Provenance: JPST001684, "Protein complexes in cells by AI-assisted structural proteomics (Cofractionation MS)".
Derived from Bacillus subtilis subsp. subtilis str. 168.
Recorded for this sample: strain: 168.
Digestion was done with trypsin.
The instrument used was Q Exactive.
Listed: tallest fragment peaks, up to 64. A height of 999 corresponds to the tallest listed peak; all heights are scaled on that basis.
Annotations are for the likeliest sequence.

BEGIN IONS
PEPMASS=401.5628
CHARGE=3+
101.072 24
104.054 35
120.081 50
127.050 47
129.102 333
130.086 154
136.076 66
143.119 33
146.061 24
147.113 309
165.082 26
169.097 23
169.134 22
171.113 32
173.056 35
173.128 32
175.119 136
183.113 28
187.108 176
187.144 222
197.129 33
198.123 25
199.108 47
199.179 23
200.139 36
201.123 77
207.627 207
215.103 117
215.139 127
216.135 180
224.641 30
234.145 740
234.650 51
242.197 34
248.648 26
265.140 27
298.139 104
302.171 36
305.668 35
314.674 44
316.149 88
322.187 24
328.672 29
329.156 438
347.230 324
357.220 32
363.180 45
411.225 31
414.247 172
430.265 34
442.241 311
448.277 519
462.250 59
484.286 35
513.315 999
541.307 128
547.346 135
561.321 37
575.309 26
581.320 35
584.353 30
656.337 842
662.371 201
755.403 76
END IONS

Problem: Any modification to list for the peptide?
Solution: Negative.

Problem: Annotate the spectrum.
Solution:
  147.11 y1 +K
  234.15 y2 +S
  347.23 y3 +L
  448.28 y4 +T
  224.64 y4++
  547.35 y5 +V
  662.37 y6 +D
  173.06 b2 +GD
  329.16 b3 +R
  165.08 b3++
  442.24 b4 +I
  541.31 b5 +V
  656.34 b6 +D
  328.67 b6++
  755.40 b7 +V
  129.10 y1-H2O
  130.09 y1-NH3
  216.14 y2-H2O
  430.27 y4-H2O
  414.25 a4
  513.32 a5
  173.13 VT-CO internal
  183.11 VT-H2O internal
  187.11 VD-CO internal
  187.14 TL-CO internal
  197.13 TL-H2O internal
  201.12 VT internal
  215.10 VD internal
  215.14 TL internal
  298.14 DVT-H2O internal
  302.17 TLS internal
  316.15 DVT internal
  484.29 DRIV internal

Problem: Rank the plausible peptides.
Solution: GDRIVDVTLSK [0.99]